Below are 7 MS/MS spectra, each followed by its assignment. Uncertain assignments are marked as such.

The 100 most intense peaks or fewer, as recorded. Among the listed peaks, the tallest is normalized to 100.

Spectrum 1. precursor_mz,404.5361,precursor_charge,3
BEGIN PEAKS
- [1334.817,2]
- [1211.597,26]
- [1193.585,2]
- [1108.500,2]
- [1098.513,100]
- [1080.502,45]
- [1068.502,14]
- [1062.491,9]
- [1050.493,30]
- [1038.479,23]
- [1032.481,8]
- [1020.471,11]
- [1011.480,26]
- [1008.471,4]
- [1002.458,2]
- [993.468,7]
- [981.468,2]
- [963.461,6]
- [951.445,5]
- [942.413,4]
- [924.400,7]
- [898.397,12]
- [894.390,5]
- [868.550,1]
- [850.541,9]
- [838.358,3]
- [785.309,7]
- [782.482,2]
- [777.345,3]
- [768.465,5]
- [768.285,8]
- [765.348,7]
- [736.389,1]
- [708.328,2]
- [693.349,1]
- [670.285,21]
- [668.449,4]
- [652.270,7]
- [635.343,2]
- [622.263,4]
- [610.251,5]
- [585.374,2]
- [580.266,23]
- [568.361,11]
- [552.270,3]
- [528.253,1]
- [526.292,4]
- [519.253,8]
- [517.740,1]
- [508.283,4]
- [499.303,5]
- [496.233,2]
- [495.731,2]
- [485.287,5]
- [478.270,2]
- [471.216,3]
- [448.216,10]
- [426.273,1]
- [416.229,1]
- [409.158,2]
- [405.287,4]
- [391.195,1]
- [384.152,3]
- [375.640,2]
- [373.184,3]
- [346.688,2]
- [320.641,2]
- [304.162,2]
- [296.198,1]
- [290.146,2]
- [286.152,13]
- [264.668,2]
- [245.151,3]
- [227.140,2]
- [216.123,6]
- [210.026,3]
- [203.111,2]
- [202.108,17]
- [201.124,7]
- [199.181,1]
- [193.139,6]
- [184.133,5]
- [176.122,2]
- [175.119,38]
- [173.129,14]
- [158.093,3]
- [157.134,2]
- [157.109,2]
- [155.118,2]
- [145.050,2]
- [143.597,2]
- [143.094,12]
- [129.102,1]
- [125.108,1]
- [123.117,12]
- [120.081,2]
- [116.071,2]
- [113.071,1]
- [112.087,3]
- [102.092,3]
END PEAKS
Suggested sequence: LSLIDLAGSER, carrying a calcium ion in place of two protons (+37.947 Da) at an undetermined site - 90%
Species: Trypanosoma brucei
Matched peaks: 112.087 is imm R-17 | 157.109 is y1-18 | 158.093 is y1-17 | 173.129 is a2 | 175.119 is y1 | 176.122 is y1 M+1 | 201.124 is b2 | 286.152 is y2-18 | 296.198 is b3-18 | 304.162 is y2 | 373.184 is y3-18 | 384.152 is y7-18^2 | 391.195 is y3 | 448.216 is y4 | 519.253 is y5 | 552.270 is a5 | 580.266 is b5 | 693.349 is b6 | 768.285 is y7-17 | 785.309 is y7 | 898.397 is y8 | 993.468 is y9-18 | 1011.480 is y9 | 1080.502 is y10-18 | 1098.513 is y10 | 1211.597 is prec

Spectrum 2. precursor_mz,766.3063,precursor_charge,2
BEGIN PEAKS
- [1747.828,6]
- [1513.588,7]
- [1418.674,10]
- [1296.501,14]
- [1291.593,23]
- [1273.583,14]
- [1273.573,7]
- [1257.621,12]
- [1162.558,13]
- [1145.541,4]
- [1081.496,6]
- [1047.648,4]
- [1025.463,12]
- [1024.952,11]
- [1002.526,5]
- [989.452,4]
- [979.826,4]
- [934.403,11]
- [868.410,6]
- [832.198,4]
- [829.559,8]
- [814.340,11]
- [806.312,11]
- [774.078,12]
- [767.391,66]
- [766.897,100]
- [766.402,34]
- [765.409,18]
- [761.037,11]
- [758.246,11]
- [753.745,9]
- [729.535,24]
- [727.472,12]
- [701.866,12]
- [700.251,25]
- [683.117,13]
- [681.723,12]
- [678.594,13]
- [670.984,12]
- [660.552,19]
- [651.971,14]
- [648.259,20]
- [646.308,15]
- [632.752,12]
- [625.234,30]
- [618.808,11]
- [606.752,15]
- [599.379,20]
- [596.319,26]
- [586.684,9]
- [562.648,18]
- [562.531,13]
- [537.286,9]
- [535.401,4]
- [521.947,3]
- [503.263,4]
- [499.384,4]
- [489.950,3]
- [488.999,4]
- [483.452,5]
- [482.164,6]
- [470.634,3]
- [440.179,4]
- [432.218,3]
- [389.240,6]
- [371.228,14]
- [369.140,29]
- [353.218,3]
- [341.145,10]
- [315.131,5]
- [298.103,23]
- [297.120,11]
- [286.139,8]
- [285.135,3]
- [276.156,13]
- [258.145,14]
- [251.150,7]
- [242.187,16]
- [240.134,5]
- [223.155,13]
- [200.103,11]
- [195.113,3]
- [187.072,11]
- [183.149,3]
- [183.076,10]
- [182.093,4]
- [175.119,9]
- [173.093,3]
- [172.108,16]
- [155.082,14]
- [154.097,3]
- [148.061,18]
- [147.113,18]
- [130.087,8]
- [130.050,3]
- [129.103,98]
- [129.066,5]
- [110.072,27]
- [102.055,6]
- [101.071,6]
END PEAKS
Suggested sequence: QADAANNFHDNDAE - 90%
Calculated monoisotopic mass: 1530.5971 Da
Bonds covered: 4 of 13
Species: Trypanosoma brucei
Peptide ends: one end was not made by the enzyme
Matched peaks: 101.071 is a1 | 102.055 is imm E | 110.072 is imm H | 130.050 is y1-18 | 148.061 is y1 | 172.108 is a2 | 182.093 is b2-18 | 183.076 is b2-17 | 200.103 is b2 | 297.120 is b3-18 | 298.103 is b3-17 | 315.131 is b3 | 369.140 is b4-17 | 440.179 is b5-17 | 482.164 is internal HDND | 648.259 is b12-18^2 | 700.251 is y6 | 814.340 is b8-18 | 1296.501 is b12-17

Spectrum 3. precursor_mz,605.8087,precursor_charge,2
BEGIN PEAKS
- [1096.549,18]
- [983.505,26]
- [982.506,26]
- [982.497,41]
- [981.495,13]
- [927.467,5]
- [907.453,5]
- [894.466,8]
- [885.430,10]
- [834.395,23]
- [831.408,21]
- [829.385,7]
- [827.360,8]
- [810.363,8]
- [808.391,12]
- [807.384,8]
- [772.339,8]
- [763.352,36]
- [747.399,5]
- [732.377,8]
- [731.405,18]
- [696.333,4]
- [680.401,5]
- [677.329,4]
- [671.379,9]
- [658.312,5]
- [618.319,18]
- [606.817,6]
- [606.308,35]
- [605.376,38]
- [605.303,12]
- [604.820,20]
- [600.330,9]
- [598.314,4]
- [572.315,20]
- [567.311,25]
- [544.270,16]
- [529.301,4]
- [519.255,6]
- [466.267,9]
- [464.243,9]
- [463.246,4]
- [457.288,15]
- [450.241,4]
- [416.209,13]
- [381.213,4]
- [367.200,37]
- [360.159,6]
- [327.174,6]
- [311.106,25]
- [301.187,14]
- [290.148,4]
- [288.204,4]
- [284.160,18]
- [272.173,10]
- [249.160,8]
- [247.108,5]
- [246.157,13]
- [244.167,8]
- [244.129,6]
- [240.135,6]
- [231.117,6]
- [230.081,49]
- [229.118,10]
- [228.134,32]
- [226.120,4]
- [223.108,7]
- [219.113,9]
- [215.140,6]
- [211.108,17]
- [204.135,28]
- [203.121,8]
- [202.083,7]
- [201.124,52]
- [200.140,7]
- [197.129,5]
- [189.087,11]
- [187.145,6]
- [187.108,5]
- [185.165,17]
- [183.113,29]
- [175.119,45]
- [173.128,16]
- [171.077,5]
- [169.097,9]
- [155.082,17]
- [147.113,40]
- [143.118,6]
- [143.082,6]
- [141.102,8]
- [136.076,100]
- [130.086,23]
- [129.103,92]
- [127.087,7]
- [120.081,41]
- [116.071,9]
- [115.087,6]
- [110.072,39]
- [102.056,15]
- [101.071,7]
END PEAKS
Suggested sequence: EVSYIVASDAR isolated at M+1 - 80%; DIPGGLNPGQDK - 5%; something else - 15%
More than one sequence is compatible with the scan.
Matched peaks, assuming the first: 102.056 is a1 | 136.076 is imm Y | 175.119 is y1 | 201.124 is a2 | 211.108 is b2-18 | 229.118 is b2 | 246.157 is y2 | 519.255 is y5 | 618.319 is y6 | 731.405 is y7 | 894.466 is y8 | 981.495 is y9 | 982.497 is y9 M+1 | 982.506 is y9 M+1 | 983.505 is y9 M+2

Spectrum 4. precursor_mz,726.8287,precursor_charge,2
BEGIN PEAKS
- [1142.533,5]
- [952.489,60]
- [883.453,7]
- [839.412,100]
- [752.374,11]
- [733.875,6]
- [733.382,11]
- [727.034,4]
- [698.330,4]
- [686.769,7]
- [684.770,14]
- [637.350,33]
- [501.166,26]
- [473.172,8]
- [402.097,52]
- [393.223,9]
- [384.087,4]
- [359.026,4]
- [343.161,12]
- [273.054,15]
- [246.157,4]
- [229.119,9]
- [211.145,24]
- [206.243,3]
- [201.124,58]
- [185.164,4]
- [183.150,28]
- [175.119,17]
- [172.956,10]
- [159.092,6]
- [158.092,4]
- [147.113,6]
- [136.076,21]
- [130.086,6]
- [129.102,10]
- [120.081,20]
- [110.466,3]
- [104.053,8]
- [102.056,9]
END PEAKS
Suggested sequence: C[Pyro-carbamidomethyl]EEVISDMLFAR - 75%; something else - 25%
Matched peaks: 102.056 is imm E | 104.053 is imm M | 120.081 is imm F | 158.092 is y1-17 | 175.119 is y1 | 201.124 is internal IS | 229.119 is internal EV | 246.157 is y2 | 273.054 is b2 | 384.087 is b3-18 | 393.223 is y3 | 402.097 is b3 | 473.172 is a4 | 501.166 is b4 | 637.350 is y5 | 752.374 is y6 | 839.412 is y7 | 952.489 is y8

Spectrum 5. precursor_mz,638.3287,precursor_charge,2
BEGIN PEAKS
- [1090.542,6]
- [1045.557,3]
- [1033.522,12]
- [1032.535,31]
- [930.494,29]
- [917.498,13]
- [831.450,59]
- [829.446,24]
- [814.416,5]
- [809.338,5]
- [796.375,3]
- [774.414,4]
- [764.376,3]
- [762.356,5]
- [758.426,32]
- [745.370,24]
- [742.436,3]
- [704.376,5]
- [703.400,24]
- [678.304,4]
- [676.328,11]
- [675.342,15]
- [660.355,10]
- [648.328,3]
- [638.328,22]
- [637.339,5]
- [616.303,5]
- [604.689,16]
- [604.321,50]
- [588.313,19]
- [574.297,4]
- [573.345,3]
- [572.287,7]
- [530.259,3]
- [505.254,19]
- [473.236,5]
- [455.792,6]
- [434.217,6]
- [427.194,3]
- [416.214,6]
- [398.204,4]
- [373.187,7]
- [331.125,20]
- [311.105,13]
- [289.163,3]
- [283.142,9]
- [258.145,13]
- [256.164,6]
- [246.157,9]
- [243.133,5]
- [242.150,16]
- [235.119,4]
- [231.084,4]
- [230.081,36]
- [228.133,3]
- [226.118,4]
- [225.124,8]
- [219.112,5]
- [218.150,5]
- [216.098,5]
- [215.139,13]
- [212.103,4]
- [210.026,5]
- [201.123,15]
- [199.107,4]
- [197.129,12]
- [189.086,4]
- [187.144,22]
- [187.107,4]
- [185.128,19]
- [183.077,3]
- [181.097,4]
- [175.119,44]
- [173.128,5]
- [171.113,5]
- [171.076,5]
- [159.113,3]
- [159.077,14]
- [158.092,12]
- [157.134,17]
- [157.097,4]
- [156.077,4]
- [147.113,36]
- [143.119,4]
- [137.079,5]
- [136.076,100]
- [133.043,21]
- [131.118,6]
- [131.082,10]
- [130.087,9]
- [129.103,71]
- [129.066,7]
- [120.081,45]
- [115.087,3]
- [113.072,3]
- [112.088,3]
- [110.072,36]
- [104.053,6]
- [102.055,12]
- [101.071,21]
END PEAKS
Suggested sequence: AGSDIQVVAVC[Carbamidomethyl]R isolated at M+1 - 90%
Calculated monoisotopic mass: 1273.6449 Da
Bonds covered: 9 of 11
Matched peaks: 101.071 is a2 | 112.088 is imm R-17 | 129.066 is b2 | 133.043 is imm C(cam) | 158.092 is y1-17 | 175.119 is y1 | 216.098 is b3 | 331.125 is b4 | 434.217 is y3 | 505.254 is y4 | 604.321 is y5 | 703.400 is y6 | 814.416 is y7-17 | 831.450 is y7

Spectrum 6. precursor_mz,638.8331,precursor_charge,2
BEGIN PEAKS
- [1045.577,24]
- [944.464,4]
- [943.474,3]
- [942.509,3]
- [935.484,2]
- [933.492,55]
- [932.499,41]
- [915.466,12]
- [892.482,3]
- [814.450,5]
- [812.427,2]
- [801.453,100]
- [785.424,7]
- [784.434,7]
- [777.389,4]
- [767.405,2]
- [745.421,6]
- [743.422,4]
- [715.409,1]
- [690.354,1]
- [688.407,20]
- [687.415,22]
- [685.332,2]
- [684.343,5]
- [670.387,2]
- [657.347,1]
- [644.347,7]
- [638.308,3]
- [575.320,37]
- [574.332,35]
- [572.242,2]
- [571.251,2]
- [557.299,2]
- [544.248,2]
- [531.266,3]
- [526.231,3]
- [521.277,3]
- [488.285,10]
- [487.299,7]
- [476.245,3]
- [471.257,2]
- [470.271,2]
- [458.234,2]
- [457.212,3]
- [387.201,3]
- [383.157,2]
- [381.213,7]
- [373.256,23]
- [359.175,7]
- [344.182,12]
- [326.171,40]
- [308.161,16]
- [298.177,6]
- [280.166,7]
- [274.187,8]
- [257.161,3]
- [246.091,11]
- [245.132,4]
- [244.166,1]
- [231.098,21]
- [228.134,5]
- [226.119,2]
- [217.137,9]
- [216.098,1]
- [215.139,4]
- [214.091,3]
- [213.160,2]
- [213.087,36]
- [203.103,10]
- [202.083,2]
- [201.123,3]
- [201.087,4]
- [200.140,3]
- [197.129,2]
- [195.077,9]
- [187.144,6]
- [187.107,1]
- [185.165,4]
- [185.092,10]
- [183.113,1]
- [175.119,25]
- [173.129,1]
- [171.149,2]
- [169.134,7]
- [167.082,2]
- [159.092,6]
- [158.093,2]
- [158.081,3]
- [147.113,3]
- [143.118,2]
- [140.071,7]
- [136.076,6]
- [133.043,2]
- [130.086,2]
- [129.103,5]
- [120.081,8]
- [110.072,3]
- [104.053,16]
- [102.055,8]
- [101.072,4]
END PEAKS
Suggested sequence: ETIMNLSNVVR isolated at M+1 - 90%
Calculated monoisotopic mass: 1274.6653 Da
Bonds covered: 9 of 10
Species: Trypanosoma brucei
Matched peaks: 102.055 is a1 | 104.053 is imm M | 158.093 is y1-17 | 173.129 is internal LS-28 | 175.119 is y1 | 183.113 is internal LS-18 | 187.144 is internal TI-28 | 197.129 is internal TI-18 | 200.140 is internal NL-28 | 201.123 is internal LS | 202.083 is internal SN | 203.103 is a2 | 213.087 is b2-18 | 214.091 is b2-18 M+1 | 215.139 is internal TI | 217.137 is internal IM-28 | 228.134 is internal NL | 231.098 is b2 | 245.132 is internal IM | 246.091 is internal MN | 257.161 is y2-17 | 274.187 is y2 | 326.171 is b3-18 | 344.182 is b3 | 359.175 is internal IMN | 373.256 is y3 | 457.212 is b4-18 | 470.271 is y4-17 | 487.299 is y4 | 557.299 is y5-17 | 571.251 is b5-18 | 572.242 is b5-17 | 574.332 is y5 | 670.387 is y6-17 | 684.343 is b6-18 | 687.415 is y6 | 784.434 is y7-17 | 801.453 is y7 | 915.466 is y8-17 | 932.499 is y8 | 1045.577 is y9

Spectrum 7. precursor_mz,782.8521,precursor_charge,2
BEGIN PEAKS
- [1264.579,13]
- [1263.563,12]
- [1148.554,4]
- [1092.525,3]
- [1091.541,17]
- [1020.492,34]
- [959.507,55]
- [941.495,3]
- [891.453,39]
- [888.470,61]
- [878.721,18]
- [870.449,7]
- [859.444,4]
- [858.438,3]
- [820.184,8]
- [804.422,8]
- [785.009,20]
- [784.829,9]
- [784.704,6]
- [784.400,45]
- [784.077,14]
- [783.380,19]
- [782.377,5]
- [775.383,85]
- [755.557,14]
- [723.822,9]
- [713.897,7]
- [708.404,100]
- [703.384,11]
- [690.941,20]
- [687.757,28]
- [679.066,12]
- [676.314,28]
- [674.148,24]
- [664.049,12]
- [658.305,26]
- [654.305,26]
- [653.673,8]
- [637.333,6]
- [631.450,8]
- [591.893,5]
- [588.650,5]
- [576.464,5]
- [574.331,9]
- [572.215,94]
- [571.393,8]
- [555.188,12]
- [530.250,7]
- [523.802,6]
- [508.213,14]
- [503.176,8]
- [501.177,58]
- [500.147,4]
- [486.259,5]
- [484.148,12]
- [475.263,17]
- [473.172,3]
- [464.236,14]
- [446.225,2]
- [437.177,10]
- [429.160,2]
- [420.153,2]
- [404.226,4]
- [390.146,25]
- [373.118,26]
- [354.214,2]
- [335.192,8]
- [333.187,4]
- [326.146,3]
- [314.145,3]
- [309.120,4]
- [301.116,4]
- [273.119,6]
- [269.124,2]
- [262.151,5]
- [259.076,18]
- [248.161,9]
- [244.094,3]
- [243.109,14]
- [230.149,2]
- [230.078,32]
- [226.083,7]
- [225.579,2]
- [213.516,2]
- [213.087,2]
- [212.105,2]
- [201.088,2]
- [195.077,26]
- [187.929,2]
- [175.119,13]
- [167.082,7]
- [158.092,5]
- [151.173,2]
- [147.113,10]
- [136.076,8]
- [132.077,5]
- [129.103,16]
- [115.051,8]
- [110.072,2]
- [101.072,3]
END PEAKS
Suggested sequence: GGDAN[Deamidated]GAESTEVAAASR isolated at M+1 - 90%
Calculated monoisotopic mass: 1562.6809 Da
Bonds covered: 15 of 16
Species: Trypanosoma brucei
Matched peaks: 115.051 is b2 | 158.092 is y1-17 | 175.119 is y1 | 230.078 is b3 | 262.151 is y2 | 273.119 is a4 | 301.116 is b4 | 333.187 is y3 | 404.226 is y4 | 446.225 is y9^2 | 475.263 is y5 | 574.331 is y6 | 703.384 is y7 | 804.422 is y8 | 891.453 is y9 | 1020.492 is y10 | 1091.541 is y11 | 1148.554 is y12

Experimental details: Derived from Trypanosoma brucei. BioID streptavidin enrichment; short SDS-PAGE single band, reduction, alkylation, in-gel trypsin digest; nanoLC C18 108 min gradient on Q Exactive, positive mode, top-12 data-dependent HCD. The sample was digested using trypsin. Instrument: Q Exactive. Charge deconvolution was applied to those fragments whose charge was readable.